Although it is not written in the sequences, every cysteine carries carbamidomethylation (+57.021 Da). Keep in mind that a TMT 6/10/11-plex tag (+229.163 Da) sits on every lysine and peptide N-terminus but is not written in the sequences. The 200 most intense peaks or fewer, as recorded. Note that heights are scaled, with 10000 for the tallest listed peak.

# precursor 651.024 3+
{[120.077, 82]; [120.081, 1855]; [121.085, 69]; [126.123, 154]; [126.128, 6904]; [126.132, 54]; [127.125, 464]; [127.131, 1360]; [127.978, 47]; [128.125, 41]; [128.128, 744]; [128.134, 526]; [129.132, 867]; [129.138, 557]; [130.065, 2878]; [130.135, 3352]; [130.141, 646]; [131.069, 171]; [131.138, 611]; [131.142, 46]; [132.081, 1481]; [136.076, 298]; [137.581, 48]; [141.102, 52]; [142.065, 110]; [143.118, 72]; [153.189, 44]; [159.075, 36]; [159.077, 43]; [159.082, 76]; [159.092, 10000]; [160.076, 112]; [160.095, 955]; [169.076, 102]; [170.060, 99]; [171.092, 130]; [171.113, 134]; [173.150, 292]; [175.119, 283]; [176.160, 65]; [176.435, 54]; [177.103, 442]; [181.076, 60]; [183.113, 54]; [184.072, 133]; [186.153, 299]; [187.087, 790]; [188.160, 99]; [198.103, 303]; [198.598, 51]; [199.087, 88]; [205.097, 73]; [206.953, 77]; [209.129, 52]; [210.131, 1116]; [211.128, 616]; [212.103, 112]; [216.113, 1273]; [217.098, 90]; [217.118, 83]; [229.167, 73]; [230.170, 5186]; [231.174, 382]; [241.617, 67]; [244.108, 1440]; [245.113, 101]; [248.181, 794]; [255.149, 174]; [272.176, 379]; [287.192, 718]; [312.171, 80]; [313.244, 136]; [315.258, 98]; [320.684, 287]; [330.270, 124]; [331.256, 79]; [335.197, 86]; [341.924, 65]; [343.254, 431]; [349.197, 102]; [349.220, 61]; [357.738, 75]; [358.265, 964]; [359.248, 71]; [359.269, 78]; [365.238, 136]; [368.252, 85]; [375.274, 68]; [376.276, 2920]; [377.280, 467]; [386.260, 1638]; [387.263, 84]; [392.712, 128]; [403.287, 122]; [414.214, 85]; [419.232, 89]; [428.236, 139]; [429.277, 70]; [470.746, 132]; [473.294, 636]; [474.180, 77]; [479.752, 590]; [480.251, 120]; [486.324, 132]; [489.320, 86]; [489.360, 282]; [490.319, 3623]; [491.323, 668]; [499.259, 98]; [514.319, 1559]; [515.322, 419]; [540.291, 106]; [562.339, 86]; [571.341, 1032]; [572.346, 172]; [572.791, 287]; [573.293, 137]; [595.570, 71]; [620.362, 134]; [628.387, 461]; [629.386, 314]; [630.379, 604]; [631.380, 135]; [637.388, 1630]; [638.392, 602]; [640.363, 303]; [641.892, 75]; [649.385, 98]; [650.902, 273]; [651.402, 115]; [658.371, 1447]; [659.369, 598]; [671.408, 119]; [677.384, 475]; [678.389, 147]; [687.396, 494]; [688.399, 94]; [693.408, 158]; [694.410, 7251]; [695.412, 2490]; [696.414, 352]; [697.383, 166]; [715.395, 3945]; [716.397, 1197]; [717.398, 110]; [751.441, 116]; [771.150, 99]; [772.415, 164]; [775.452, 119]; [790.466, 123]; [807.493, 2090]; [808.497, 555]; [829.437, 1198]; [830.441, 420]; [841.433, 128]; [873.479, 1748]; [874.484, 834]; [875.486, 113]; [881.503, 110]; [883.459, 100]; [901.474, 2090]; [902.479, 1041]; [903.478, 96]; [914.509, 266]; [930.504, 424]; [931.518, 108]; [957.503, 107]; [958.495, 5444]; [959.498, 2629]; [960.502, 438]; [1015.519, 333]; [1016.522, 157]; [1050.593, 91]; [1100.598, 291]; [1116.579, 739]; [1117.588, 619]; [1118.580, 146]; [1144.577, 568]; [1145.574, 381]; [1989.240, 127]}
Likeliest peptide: GVQGSGWGWLGFNK
Match confidence: 99%
Modified residues: only the fixed ones; Formula: C86[13C]8H137N21[15N]2O22; Cleavages seen: 13 of 13; Specificity: one end was not made by the enzyme
What each peak is:
120.081 F immonium
121.085 F immonium isotope
126.123 tag reporter
126.128 tag reporter
126.132 tag reporter
127.125 tag reporter
127.131 tag reporter
128.125 tag reporter
128.128 tag reporter
128.134 tag reporter
129.132 tag reporter
129.138 tag reporter
130.135 tag reporter
130.141 tag reporter
131.138 tag reporter
131.142 tag reporter
143.118 int. LG-28
159.092 W immonium
160.095 W immonium isotope
171.113 int. LG
177.103 int. GF-28
205.097 int. GF
216.113 int. GW-28
217.118 int. GW-28 isotope
230.170 intact tag
231.174 intact tag isotope
244.108 int. GW
245.113 int. GW isotope
287.192 b1
358.265 a2
359.248 y1-17
359.269 a2 isotope
368.252 b2-18
376.276 y1
377.280 y1 isotope
386.260 b2
387.263 b2 isotope
414.214 int. GWLG
473.294 y2-17
486.324 a3
490.319 y2
491.323 y2 isotope
514.319 b3
515.322 b3 isotope
571.341 b4
572.346 b4 isotope
620.362 y3-17
630.379 a5
631.380 a5 isotope
637.388 y3
638.392 y3 isotope
640.363 b5-18
658.371 b5
659.369 b5 isotope
677.384 y4-17
678.389 y4-17 isotope
687.396 a6
688.399 a6 isotope
694.410 y4
695.412 y4 isotope
696.414 y4 2nd isotope
697.383 b6-18
715.395 b6
716.397 b6 isotope
717.398 b6 2nd isotope
790.466 y5-17
807.493 y5
808.497 y5 isotope
873.479 a7
874.484 a7 isotope
875.486 a7 2nd isotope
883.459 b7-18
901.474 b7
902.479 b7 isotope
903.478 b7 2nd isotope
930.504 a8
958.495 b8
959.498 b8 isotope
960.502 b8 2nd isotope
1050.593 y7
1116.579 a9
1117.588 a9 isotope
1144.577 b9
1145.574 b9 isotope

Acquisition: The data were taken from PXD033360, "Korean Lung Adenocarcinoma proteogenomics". Sample source (organism): Homo sapiens. Sample conditions: material: lung tissue; clinical group: never-smoker lung adenocarcinoma without EGFR or ALK alteration; extract: tryptic peptides, high-pH reversed-phase fraction, global proteome; fraction: 3. The sample was digested using trypsin. Acquisition details: instrument Q Exactive, fragmentation HCD.